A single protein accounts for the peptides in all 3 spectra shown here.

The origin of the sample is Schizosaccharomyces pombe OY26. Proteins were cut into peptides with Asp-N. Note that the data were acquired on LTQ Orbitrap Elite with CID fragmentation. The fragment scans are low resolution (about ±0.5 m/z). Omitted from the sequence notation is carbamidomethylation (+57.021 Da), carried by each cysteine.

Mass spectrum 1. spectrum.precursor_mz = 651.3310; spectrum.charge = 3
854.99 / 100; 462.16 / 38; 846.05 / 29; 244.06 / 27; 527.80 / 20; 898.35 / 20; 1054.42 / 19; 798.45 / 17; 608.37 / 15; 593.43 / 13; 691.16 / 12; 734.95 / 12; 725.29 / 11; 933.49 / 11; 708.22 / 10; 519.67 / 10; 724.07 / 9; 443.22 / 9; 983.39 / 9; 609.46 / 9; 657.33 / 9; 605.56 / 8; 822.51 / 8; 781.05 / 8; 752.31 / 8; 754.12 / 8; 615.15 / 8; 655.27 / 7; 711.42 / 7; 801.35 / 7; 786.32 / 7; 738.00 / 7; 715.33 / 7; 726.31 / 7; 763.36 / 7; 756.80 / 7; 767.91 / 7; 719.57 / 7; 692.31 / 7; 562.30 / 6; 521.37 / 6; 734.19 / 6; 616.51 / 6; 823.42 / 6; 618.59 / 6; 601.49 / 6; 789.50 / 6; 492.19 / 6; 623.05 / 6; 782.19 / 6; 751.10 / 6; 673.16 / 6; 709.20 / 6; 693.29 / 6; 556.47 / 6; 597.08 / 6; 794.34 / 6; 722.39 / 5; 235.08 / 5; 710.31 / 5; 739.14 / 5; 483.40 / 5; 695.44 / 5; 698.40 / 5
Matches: {"DQRGANEVIAPGATSGALPQ": "99%"}
Ions assigned:
854.99 / 100 y18++ or b18++; 462.16 / 38 unassigned; 846.05 / 29 b18-H2O++ or y18-H2O++; 244.06 / 27 y2+; 527.80 / 20 b10++; 898.35 / 20 y10+; 1054.42 / 19 b10+; 798.45 / 17 b17++; 608.37 / 15 unassigned; 593.43 / 13 unassigned; 691.16 / 12 b14++; 734.95 / 12 unassigned; 725.29 / 11 b15-H2O++; 933.49 / 11 unassigned; 708.22 / 10 unassigned; 519.67 / 10 unassigned; 724.07 / 9 unassigned; 443.22 / 9 unassigned; 983.39 / 9 b9+; 609.46 / 9 unassigned; 657.33 / 9 unassigned; 605.56 / 8 unassigned; 822.51 / 8 unassigned; 781.05 / 8 unassigned; 752.31 / 8 unassigned; 754.12 / 8 unassigned; 615.15 / 8 unassigned; 655.27 / 7 y7-H2O+; 711.42 / 7 unassigned; 801.35 / 7 y9+; 786.32 / 7 unassigned; 738.00 / 7 unassigned; 715.33 / 7 unassigned; 726.31 / 7 unassigned; 763.36 / 7 unassigned; 756.80 / 7 unassigned; 767.91 / 7 unassigned; 719.57 / 7 unassigned; 692.31 / 7 unassigned; 562.30 / 6 unassigned; 521.37 / 6 unassigned; 734.19 / 6 unassigned; 616.51 / 6 unassigned; 823.42 / 6 unassigned; 618.59 / 6 unassigned; 601.49 / 6 unassigned; 789.50 / 6 unassigned; 492.19 / 6 b9++; 623.05 / 6 unassigned; 782.19 / 6 unassigned; 751.10 / 6 unassigned; 673.16 / 6 unassigned; 709.20 / 6 unassigned; 693.29 / 6 unassigned; 556.47 / 6 unassigned; 597.08 / 6 unassigned; 794.34 / 6 unassigned; 722.39 / 5 unassigned; 235.08 / 5 unassigned; 710.31 / 5 unassigned; 739.14 / 5 unassigned; 483.40 / 5 unassigned; 695.44 / 5 unassigned; 698.40 / 5 unassigned

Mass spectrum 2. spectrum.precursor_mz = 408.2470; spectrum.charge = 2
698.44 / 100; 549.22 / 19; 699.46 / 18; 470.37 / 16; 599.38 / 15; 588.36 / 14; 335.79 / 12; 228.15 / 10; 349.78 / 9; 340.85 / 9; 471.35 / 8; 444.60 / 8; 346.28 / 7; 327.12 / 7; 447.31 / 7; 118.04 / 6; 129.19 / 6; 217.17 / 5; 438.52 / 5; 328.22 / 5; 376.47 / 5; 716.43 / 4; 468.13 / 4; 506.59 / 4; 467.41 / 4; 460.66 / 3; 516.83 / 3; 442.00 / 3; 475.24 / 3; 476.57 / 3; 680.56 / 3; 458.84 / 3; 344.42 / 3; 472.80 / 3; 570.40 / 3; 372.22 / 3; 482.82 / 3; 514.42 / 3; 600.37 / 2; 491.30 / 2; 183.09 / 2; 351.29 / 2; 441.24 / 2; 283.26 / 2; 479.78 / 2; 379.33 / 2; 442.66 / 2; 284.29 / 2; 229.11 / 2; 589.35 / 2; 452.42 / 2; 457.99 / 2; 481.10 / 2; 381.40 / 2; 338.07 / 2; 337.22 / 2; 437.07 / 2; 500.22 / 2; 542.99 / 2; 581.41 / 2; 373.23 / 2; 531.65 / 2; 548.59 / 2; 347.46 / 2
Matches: {"VKLEEVV": "98%"}
Ions assigned:
698.44 / 100 b6+; 549.22 / 19 unassigned; 699.46 / 18 b6+ isotope; 470.37 / 16 b4+; 599.38 / 15 b5+; 588.36 / 14 y5+; 335.79 / 12 unassigned; 228.15 / 10 b2+; 349.78 / 9 b6++ or y6-H2O++; 340.85 / 9 b6-H2O++; 471.35 / 8 unassigned; 444.60 / 8 unassigned; 346.28 / 7 y3+; 327.12 / 7 unassigned; 447.31 / 7 unassigned; 118.04 / 6 y1+; 129.19 / 6 unassigned; 217.17 / 5 y2+; 438.52 / 5 unassigned; 328.22 / 5 unassigned; 376.47 / 5 unassigned; 716.43 / 4 y6+; 468.13 / 4 unassigned; 506.59 / 4 unassigned; 467.41 / 4 unassigned; 460.66 / 3 unassigned; 516.83 / 3 unassigned; 442.00 / 3 unassigned; 475.24 / 3 y4+; 476.57 / 3 unassigned; 680.56 / 3 unassigned; 458.84 / 3 unassigned; 344.42 / 3 unassigned; 472.80 / 3 unassigned; 570.40 / 3 y5-H2O+; 372.22 / 3 unassigned; 482.82 / 3 unassigned; 514.42 / 3 unassigned; 600.37 / 2 b5+ isotope; 491.30 / 2 unassigned; 183.09 / 2 unassigned; 351.29 / 2 unassigned; 441.24 / 2 unassigned; 283.26 / 2 unassigned; 479.78 / 2 unassigned; 379.33 / 2 unassigned; 442.66 / 2 unassigned; 284.29 / 2 unassigned; 229.11 / 2 unassigned; 589.35 / 2 y5+ isotope; 452.42 / 2 unassigned; 457.99 / 2 unassigned; 481.10 / 2 unassigned; 381.40 / 2 unassigned; 338.07 / 2 unassigned; 337.22 / 2 unassigned; 437.07 / 2 unassigned; 500.22 / 2 unassigned; 542.99 / 2 unassigned; 581.41 / 2 unassigned; 373.23 / 2 unassigned; 531.65 / 2 unassigned; 548.59 / 2 unassigned; 347.46 / 2 unassigned

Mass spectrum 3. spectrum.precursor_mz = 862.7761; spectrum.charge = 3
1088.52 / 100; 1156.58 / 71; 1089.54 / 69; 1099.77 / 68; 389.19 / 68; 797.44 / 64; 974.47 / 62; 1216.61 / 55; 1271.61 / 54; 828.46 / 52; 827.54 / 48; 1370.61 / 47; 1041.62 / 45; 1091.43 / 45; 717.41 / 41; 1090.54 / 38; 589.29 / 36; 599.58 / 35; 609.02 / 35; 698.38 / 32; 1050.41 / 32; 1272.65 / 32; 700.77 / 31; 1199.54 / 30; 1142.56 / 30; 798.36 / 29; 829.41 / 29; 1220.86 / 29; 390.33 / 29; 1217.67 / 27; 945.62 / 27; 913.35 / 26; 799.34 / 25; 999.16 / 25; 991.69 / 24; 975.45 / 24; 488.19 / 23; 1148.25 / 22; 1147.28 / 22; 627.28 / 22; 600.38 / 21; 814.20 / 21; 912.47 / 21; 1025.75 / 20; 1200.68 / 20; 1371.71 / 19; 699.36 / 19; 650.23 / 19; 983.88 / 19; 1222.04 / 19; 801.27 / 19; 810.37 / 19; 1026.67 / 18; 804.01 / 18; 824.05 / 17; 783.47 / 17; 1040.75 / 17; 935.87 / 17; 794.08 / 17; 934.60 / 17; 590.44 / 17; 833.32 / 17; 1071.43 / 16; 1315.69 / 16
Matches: {"VKLEEVVDETEVQNEQQTVIEK": "99%"}
Ions assigned:
1088.52 / 100 y9+; 1156.58 / 71 b20++; 1089.54 / 69 y9+ isotope; 1099.77 / 68 b19++; 389.19 / 68 y3+; 797.44 / 64 b7+; 974.47 / 62 y8+; 1216.61 / 55 y10+; 1271.61 / 54 b11+; 828.46 / 52 unassigned; 827.54 / 48 unassigned; 1370.61 / 47 b12+; 1041.62 / 45 unassigned; 1091.43 / 45 unassigned; 717.41 / 41 y6+; 1090.54 / 38 unassigned; 589.29 / 36 y5+; 599.58 / 35 unassigned; 609.02 / 35 y10++; 698.38 / 32 b6+; 1050.41 / 32 unassigned; 1272.65 / 32 b11+ isotope; 700.77 / 31 unassigned; 1199.54 / 30 y10-NH3+; 1142.56 / 30 b10+; 798.36 / 29 b7+ isotope; 829.41 / 29 unassigned; 1220.86 / 29 b21++; 390.33 / 29 unassigned; 1217.67 / 27 y10+ isotope; 945.62 / 27 unassigned; 913.35 / 26 unassigned; 799.34 / 25 unassigned; 999.16 / 25 unassigned; 991.69 / 24 unassigned; 975.45 / 24 y8+ isotope; 488.19 / 23 y4+; 1148.25 / 22 unassigned; 1147.28 / 22 b20-H2O++; 627.28 / 22 b11-H2O++; 600.38 / 21 unassigned; 814.20 / 21 unassigned; 912.47 / 21 b8+; 1025.75 / 20 unassigned; 1200.68 / 20 y10-NH3+ isotope; 1371.71 / 19 b12+ isotope; 699.36 / 19 unassigned; 650.23 / 19 unassigned; 983.88 / 19 unassigned; 1222.04 / 19 unassigned; 801.27 / 19 unassigned; 810.37 / 19 unassigned; 1026.67 / 18 unassigned; 804.01 / 18 unassigned; 824.05 / 17 unassigned; 783.47 / 17 unassigned; 1040.75 / 17 unassigned; 935.87 / 17 b16++ or y16-H2O++; 794.08 / 17 unassigned; 934.60 / 17 unassigned; 590.44 / 17 y5+ isotope; 833.32 / 17 unassigned; 1071.43 / 16 unassigned; 1315.69 / 16 y11+

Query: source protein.
Mitochondrial import receptor subunit tom22 (tom22, O13813).

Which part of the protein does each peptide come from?
VKLEEVV (2-8), VKLEEVVDETEVQNEQQTVIEK (2-23), DQRGANEVIAPGATSGALPQ (125-144).

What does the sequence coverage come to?
Coverage = 42/144 residues = 29%.